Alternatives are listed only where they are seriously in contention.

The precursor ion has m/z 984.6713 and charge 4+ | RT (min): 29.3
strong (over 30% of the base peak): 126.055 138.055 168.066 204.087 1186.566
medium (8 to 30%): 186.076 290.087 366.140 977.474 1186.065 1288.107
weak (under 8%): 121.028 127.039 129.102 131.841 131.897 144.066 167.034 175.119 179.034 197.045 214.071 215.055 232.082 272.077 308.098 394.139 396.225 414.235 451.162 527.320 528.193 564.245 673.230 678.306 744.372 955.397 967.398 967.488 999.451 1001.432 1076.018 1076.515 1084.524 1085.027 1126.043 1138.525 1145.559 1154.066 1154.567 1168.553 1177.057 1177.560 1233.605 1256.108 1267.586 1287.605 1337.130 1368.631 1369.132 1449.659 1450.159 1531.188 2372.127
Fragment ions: none
First choice: none found
Precursor neutral mass: 3934.656 Da

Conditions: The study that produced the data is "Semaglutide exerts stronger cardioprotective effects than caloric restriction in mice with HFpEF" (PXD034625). Derived from Mus musculus. Sample conditions: material: blood plasma. Enzyme: trypsin. Frag. method: HCD.